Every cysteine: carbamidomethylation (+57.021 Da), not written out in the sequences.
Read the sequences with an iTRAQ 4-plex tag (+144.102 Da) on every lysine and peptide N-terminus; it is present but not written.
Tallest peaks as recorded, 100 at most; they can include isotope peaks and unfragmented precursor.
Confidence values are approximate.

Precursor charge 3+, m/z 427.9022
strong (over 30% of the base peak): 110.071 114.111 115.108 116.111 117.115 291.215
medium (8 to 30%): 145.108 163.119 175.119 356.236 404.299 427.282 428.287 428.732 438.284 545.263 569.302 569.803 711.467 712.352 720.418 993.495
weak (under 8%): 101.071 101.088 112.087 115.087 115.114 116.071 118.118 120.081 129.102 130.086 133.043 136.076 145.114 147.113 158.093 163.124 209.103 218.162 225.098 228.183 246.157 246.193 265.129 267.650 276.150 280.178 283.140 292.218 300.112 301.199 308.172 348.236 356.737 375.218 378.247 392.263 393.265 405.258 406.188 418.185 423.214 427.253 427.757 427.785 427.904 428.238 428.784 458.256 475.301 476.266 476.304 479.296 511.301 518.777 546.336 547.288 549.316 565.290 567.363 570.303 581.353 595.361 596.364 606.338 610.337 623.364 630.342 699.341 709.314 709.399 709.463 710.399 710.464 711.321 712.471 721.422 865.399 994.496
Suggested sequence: TCRPGQFK (confidence 0.98)
PTMs: only the fixed ones | Theoretical neutral mass: 1280.6903 Da | Matched intensity: 59% | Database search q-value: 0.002 | Species: Mus musculus
Matched peaks: 291.215 y1, 438.284 y2, 623.364 y4, 720.418 y5, 518.777 y7²⁺, 246.157 b1, 406.188 b2, 549.316 y3-NH3, 606.338 y4-NH3, 545.263 b3-NH3, 699.341 b5-NH3, 218.162 a1, 427.904 prec³⁺, 283.140 int(PGQ), 101.071 immonium Q, 112.087 immonium R-NH3, 120.081 immonium F, 133.043 immonium C(cam), 145.108 intact tag, 114.111 reporter, 115.108 reporter, 115.114 reporter, 116.111 reporter, 117.115 reporter, 118.118 reporter iso1, 292.218 y1 iso1, 428.238 prec³⁺ iso1, 721.422 y5 iso1

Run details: Sample species: Mus musculus. Experimental condition: material: sperm; itraq mix: Cmtm4 knockout and wild type. The proteins were cleaved with trypsin. Run on Q Exactive.